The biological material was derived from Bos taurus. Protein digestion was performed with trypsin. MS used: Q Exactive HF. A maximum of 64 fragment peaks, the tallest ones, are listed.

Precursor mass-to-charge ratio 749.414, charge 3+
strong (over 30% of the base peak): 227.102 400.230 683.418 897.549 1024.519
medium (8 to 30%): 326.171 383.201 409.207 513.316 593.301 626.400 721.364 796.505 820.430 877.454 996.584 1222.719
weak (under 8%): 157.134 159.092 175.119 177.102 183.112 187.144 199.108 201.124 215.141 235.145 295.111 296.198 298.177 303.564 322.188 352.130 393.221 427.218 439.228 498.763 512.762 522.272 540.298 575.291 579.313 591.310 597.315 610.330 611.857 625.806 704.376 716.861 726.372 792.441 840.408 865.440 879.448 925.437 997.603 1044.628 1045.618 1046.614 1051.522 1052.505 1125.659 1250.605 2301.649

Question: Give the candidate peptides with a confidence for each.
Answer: IAHAEAQVGFPEVTLGILPGAR (very high)

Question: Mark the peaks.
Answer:
* 175.119 = y1
* 400.230 = y4
* 513.316 = y5
* 626.400 = y6
* 683.418 = y7
* 796.505 = y8
* 897.549 = y9
* 1125.659 = y11
* 1222.719 = y12
* 611.857 = y12(2+)
* 322.188 = b3
* 393.221 = b4
* 522.272 = b5
* 593.301 = b6
* 721.364 = b7
* 820.430 = b8
* 877.454 = b9
* 439.228 = b9(2+)
* 1024.519 = b10
* 512.762 = b10(2+)
* 1250.605 = b12
* 625.806 = b12(2+)
* 383.201 = y4-NH3
* 575.291 = b6-H2O
* 716.861 = b14-H2O(2+)
* 157.134 = a2
* 183.112 = int(VT-H2O)
* 187.144 = int(TL-CO)
* 199.108 = int(PE-CO)
* 201.124 = int(VT)
* 215.141 = int(TL)
* 227.102 = int(PE)
* 326.171 = int(PEV)
* 427.218 = int(PEVT)
* 540.298 = int(PEVTL)

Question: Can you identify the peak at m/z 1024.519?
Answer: The identity of the m/z 1024.519 peak is b10: the first 10 residues (IAHAEAQVGF), charge 1+.

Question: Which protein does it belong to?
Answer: Peroxisomal bifunctional enzyme (EHHADH, A0AAA9SND8), residues 113 to 134.

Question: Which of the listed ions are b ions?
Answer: b3, b4, b5, b6, b7, b8, b9, b10 and b12.